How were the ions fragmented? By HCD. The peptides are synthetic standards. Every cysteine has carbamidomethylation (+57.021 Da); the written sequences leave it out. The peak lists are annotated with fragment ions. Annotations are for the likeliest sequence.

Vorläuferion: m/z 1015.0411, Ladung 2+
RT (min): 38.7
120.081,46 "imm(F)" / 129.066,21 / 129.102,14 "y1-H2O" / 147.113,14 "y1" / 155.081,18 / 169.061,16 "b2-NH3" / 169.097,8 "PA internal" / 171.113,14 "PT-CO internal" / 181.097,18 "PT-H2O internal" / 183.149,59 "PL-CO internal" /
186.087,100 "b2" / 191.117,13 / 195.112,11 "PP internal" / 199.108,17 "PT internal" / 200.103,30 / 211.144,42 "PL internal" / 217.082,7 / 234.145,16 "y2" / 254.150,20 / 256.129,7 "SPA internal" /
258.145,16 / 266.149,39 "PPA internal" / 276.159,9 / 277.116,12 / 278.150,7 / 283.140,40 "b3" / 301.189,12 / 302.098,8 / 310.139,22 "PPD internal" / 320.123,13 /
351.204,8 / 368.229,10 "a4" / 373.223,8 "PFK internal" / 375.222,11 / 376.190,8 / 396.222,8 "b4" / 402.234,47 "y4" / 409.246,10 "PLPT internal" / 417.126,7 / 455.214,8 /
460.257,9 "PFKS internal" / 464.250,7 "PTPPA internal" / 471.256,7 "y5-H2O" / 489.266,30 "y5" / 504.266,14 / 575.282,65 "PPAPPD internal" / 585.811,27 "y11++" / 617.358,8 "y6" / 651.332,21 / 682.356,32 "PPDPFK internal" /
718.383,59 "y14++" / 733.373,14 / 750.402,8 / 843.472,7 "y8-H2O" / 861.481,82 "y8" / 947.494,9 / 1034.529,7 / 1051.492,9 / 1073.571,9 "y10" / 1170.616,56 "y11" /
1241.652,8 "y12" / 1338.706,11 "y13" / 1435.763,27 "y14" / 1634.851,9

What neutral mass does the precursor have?
From (m/z − 1.00728) × 2 we get 2028.068 Da.

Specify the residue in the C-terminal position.
K, that is, lysine.

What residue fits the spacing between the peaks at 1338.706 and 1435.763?
They sit 97.057 apart, and that matches proline (P) (residue mass 97.053).

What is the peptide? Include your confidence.
GQPLPTPPAPPDPFKSPASK
Est. probability: 99%

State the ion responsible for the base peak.
m/z 186.087 represents b2, namely the first 2 residues (GQ), charge 1+.

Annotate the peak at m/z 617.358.
The ion observed at m/z 617.358 is y6. It represents the last 6 residues (KSPASK), charge 1+.

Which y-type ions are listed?
y1, y2, y4, y5, y6, y8, y10, y11, y12, y13 and y14.

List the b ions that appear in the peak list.
b2, b3 and b4.